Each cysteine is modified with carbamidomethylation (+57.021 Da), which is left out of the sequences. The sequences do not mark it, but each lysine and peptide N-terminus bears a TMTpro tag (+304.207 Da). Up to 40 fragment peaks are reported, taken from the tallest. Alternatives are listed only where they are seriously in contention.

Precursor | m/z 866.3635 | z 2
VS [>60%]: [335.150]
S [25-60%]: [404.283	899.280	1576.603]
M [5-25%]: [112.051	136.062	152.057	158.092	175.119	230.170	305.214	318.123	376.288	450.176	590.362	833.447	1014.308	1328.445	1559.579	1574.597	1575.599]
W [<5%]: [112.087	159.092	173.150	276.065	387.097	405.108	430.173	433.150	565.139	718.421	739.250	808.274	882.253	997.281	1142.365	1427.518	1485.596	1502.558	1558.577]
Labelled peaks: 175.119 -> y(1) +R | 335.150 -> y(2) +C | 450.176 -> y(3) +D | 739.250 -> y(5) +CE | 899.280 -> y(6) +C | 1014.308 -> y(7) +D | 1142.365 -> y(8) +Q | 1328.445 -> y(9) +W | 404.283 -> b(1) +V | 590.362 -> b(2) +W | 718.421 -> b(3) +Q | 833.447 -> b(4) +D | 158.092 -> y(1)-NH3 | 318.123 -> y(2)-NH3 | 433.150 -> y(3)-NH3 | 882.253 -> y(6)-NH3 | 997.281 -> y(7)-NH3 | 376.288 -> a(1) | 276.065 -> int DC | 387.097 -> int CED-H2O | 405.108 -> int CED | 430.173 -> int WQD | 565.139 -> int DCCE | 112.087 -> immonium R-NH3 | 159.092 -> immonium W | 305.214 -> tag ion
Proposed peptide: VWQDCCEDCR
Match confidence: 0.99
Chemical formula: C63[13C]7H107N19[15N]2O24S3
Calculated mass: 1730.7136 Da
Precursor mass error: -0.6 ppm
Intensity explained: 70%
Bonds covered: 8 of 9
Measured neutral mass: 1730.712 Da

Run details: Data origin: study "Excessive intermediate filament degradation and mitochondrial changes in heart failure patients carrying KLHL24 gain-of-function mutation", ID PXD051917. This sample is of Homo sapiens origin. Protease used: trypsin. Instrument: Orbitrap Exploris 480 (fragmentation by HCD).